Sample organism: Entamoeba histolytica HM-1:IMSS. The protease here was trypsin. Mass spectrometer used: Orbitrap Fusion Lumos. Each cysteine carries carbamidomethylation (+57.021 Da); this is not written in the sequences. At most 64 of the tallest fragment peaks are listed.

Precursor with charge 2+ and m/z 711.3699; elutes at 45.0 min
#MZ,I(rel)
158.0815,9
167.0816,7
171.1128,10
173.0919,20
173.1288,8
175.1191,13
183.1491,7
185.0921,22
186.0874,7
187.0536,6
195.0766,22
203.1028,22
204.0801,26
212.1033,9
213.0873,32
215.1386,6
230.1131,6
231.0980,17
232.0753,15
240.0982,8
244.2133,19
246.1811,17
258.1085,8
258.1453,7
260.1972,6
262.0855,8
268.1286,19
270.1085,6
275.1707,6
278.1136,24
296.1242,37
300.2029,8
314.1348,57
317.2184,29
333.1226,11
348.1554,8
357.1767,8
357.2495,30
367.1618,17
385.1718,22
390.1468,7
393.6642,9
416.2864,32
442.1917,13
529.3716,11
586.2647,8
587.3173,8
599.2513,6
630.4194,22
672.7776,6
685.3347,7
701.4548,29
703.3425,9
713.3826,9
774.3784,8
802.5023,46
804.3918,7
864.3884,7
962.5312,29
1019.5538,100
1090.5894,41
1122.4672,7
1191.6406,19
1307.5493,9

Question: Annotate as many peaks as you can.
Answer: 246.1811 -> y2; 317.2184 -> y3; 416.2864 -> y4; 529.3716 -> y5; 630.4194 -> y6; 701.4548 -> y7; 802.5023 -> y8; 962.5312 -> y9; 1019.5538 -> y10; 1090.5894 -> y11; 1191.6406 -> y12; 231.0980 -> b2; 587.3173 -> y12-H2O++; 213.0873 -> b2-H2O; 314.1348 -> b3-H2O; 385.1718 -> b4-H2O; 442.1917 -> b5-H2O; 203.1028 -> a2; 171.1128 -> internal VA; 173.0919 -> internal TA; 212.1033 -> internal TAG-H2O; 215.1386 -> internal TI; 230.1131 -> internal TAG; 262.0855 -> internal CT; 333.1226 -> internal CTA; 390.1468 -> internal TAGC

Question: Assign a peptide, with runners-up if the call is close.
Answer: ETTAGCTATIVAVK (confidence 99%)

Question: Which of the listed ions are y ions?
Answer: y2, y3, y4, y5, y6, y7, y8, y9, y10, y11 and y12.